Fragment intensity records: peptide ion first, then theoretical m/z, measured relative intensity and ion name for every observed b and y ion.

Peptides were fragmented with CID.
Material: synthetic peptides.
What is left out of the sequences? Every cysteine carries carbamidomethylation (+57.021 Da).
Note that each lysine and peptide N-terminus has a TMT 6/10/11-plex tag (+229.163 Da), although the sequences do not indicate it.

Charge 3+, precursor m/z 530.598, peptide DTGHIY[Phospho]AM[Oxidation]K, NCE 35
262.159 10 y(2)++
297.678 30 y(3)++
320.666 629 b(4)++
345.197 180 b(1)+
376.276 340 y(1)+
377.208 330 b(5)++
419.193 20 y(4)++
446.245 50 b(2)+
475.735 509 y(5)++
498.723 909 b(6)++
503.266 709 b(3)+
523.311 120 y(2)+
534.242 120 b(7)++
544.264 40 y(6)++
572.775 20 y(7)++
594.348 390 y(3)+
607.759 140 b(8)++
623.299 200 y(8)++
640.325 999 b(4)+
753.409 50 b(5)+
837.378 360 y(4)+
950.462 30 y(5)+

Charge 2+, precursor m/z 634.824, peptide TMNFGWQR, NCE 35
303.178 120 y(2)+
331.218 180 b(1)+
462.258 140 b(2)+
469.719 40 y(7)++
489.257 50 y(3)+
546.278 200 y(4)+
576.301 400 b(3)+
693.347 180 y(5)+
723.370 370 b(4)+
780.391 999 b(5)+
807.390 250 y(6)+
938.430 709 y(7)+
966.471 539 b(6)+
1094.529 410 b(7)+

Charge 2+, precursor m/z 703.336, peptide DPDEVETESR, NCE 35
262.151 200 y(2)+
345.197 480 b(1)+
492.241 180 y(4)+
557.277 470 b(3)+
621.284 30 y(5)+
686.319 170 b(4)+
720.352 150 y(6)+
785.388 140 b(5)+
849.395 490 y(7)+
914.430 290 b(6)+
964.422 20 y(8)+
1015.478 50 b(7)+
1061.475 999 y(9)+
1144.521 320 b(8)+
1231.553 50 b(9)+

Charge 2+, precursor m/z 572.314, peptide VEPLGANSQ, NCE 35
234.108 190 y(2)+
329.239 50 b(1)+
348.151 380 y(3)+
419.188 50 y(4)+
458.281 549 b(2)+
476.210 210 y(5)+
555.334 420 b(3)+
589.294 20 y(6)+
668.418 529 b(4)+
686.347 410 y(7)+
725.440 180 b(5)+
796.477 999 b(6)+
815.389 170 y(8)+
910.520 430 b(7)+
997.552 480 b(8)+

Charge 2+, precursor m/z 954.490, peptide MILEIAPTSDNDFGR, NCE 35
361.211 246 b(1)+
379.209 376 y(3)+
456.196 26 y(8)++
474.295 402 b(2)+
494.236 26 y(4)+
540.241 26 y(10)++
587.379 298 b(3)+
596.783 91 y(11)++
608.279 467 y(5)+
661.305 39 y(12)++
716.421 908 b(4)+
717.847 571 y(13)++
723.306 65 y(6)+
774.389 39 y(14)++
810.338 130 y(7)+
829.505 753 b(5)+
900.543 999 b(6)+
911.385 156 y(8)+
997.595 26 b(7)+
1008.438 804 y(9)+
1079.475 636 y(10)+
1098.643 52 b(8)+
1185.675 13 b(9)+
1192.559 804 y(11)+
1300.702 195 b(10)+
1321.602 246 y(12)+
1414.745 13 b(11)+
1434.686 246 y(13)+
1529.772 156 b(12)+
1547.770 130 y(14)+
1733.862 52 b(14)+

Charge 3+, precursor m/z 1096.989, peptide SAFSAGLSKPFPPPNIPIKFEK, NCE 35
317.202 10 b(1)+
376.276 50 y(1)+
388.239 30 b(2)+
505.318 50 y(2)+
535.308 60 b(3)+
610.394 210 y(6)++
622.340 70 b(4)+
652.387 70 y(3)+
654.390 460 b(9)++
666.936 50 y(7)++
693.377 70 b(5)+
702.916 50 b(10)++
723.958 20 y(8)++
750.398 80 b(6)+
772.484 260 y(9)++
776.450 999 b(11)++
821.011 240 y(10)++
824.977 180 b(12)++
863.482 120 b(7)+
869.537 999 y(11)++
873.503 70 b(13)++
922.030 20 b(14)++
943.071 20 y(12)++
950.514 100 b(8)+
979.051 200 b(15)++
991.598 290 y(13)++
1009.645 90 y(4)+
1035.593 450 b(16)++
1122.729 30 y(5)+
1140.661 10 b(18)++
1170.227 110 y(14)++
1213.743 130 y(15)++
1219.781 709 y(6)+
1270.285 20 y(16)++
1298.795 170 y(17)++
1307.772 330 b(9)+
1319.290 90 b(19)++
1332.865 80 y(7)+
1334.314 90 y(18)++
1377.830 110 y(19)++
1392.825 30 b(20)++
1404.825 30 b(10)+
1446.908 50 y(8)+
1451.364 90 y(20)++
1457.346 180 b(21)++
1486.883 80 y(21)++
1543.961 200 y(9)+
1551.894 799 b(11)+
1641.014 320 y(10)+
1648.946 30 b(12)+
1738.067 470 y(11)+
1885.135 20 y(12)+
1957.095 20 b(15)+
1982.188 160 y(13)+

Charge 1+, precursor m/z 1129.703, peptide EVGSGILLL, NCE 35
515.303 20 b(3)+
771.497 10 y(8)+
772.440 370 b(6)+
885.524 919 b(7)+
998.608 999 b(8)+

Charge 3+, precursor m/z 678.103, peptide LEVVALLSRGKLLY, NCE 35
343.254 187 b(1)+
472.297 406 b(2)+
489.819 31 y(6)++
533.335 187 y(7)++
571.365 625 b(3)+
589.877 62 y(8)++
605.890 281 b(9)++
634.400 31 b(10)++
646.419 62 y(9)++
670.434 125 b(4)+
731.471 187 y(11)++
741.471 687 b(5)+
765.507 62 y(4)+
781.006 749 y(12)++
813.029 31 b(11)++
822.529 437 y(5)+
845.527 999 y(13)++
854.555 468 b(6)+
869.571 62 b(12)++
967.639 125 b(7)+
1054.671 62 b(8)+
1065.662 62 y(7)+
1178.746 31 y(8)+
1362.867 31 y(10)+

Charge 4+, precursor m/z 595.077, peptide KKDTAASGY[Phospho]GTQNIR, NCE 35
175.119 40 y(1)+
288.203 40 y(2)+
294.218 20 b(1)++
315.567 20 b(2)+++
316.180 20 y(5)++
344.690 30 y(6)++
353.909 889 b(3)+++
387.592 150 b(4)+++
402.246 210 y(3)+
411.271 240 b(5)+++
434.950 529 b(6)+++
463.960 310 b(7)+++
466.205 60 y(7)++
472.847 60 b(2)++
482.968 290 b(8)+++
494.716 90 y(8)++
530.305 290 y(4)+
538.232 110 y(9)++
563.978 390 b(9)+++
573.751 579 y(10)++
580.884 70 b(4)++
582.985 719 b(10)+++
587.428 999 b(1)+
609.269 30 y(11)++
616.403 110 b(5)++
616.667 70 b(11)+++
631.352 60 y(5)+
651.921 280 b(6)++
659.793 160 y(12)++
688.374 180 y(6)+
695.437 140 b(7)++
697.368 190 b(13)+++
717.306 70 y(13)++
723.948 70 b(8)++
735.062 260 b(14)+++
845.463 40 b(9)++
873.973 30 b(10)++
931.403 50 y(7)+
988.425 70 y(8)+
1045.548 20 b(13)++
1075.457 60 y(9)+
1146.494 10 y(10)+
1318.579 50 y(12)+

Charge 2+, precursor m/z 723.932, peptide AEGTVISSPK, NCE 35
301.207 150 b(1)+
376.276 220 y(1)+
430.250 310 b(2)+
473.328 999 y(2)+
487.271 110 b(3)+
560.361 350 y(3)+
588.319 390 b(4)+
647.393 739 y(4)+
687.387 699 b(5)+
760.477 559 y(5)+
800.472 579 b(6)+
859.545 240 y(6)+
887.504 300 b(7)+
960.593 90 y(7)+
974.536 220 b(8)+
1017.614 350 y(8)+
1071.588 20 b(9)+
1146.657 150 y(9)+

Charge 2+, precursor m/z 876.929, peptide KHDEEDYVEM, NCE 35
549.303 70 b(5)++
587.428 70 b(1)+
606.817 999 b(6)++
688.348 729 b(7)++
724.487 190 b(2)+
737.883 759 b(8)++
785.302 20 y(6)+
802.404 669 b(9)++
839.514 170 b(3)+
914.345 10 y(7)+
968.557 20 b(4)+
1097.599 20 b(5)+
1166.431 30 y(9)+
1212.626 40 b(6)+
1375.689 20 b(7)+
1474.758 10 b(8)+

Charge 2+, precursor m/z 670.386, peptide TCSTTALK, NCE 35
331.218 310 b(1)+
376.276 999 y(1)+
381.750 60 y(5)++
425.266 20 y(6)++
489.360 669 y(2)+
491.249 340 b(2)+
505.281 50 y(7)++
560.397 470 y(3)+
578.281 310 b(3)+
679.328 170 b(4)+
762.492 350 y(5)+
780.376 320 b(5)+
849.524 430 y(6)+
851.413 649 b(6)+
964.497 809 b(7)+
1009.555 609 y(7)+

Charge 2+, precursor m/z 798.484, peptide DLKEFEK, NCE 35
345.197 50 b(1)+
376.276 100 y(1)+
458.281 20 b(2)+
472.794 10 b(4)++
505.318 30 y(2)+
546.329 10 b(5)++
569.847 30 y(5)++
610.850 40 b(6)++
626.389 999 y(6)++
652.387 110 y(3)+
781.429 60 y(4)+
815.539 40 b(3)+
944.582 90 b(4)+
1091.650 30 b(5)+
1138.687 40 y(5)+
1220.693 110 b(6)+
1251.771 50 y(6)+

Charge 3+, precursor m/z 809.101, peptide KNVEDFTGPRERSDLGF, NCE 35
351.239 10 b(2)++
400.773 10 b(3)++
465.295 20 b(4)++
522.808 150 b(5)++
567.289 20 y(10)++
587.428 30 b(1)+
596.342 20 b(6)++
617.812 80 y(11)++
646.866 20 b(7)++
675.377 30 b(8)++
691.347 999 y(12)++
694.352 40 y(6)+
701.471 20 b(2)+
748.860 190 y(13)++
800.539 10 b(3)+
801.954 10 b(10)++
823.394 20 y(7)+
862.916 10 y(15)++
866.475 60 b(11)++
919.937 30 y(16)++
929.582 70 b(4)+
1044.609 420 b(5)+
1045.555 160 b(14)++
1381.686 10 y(12)+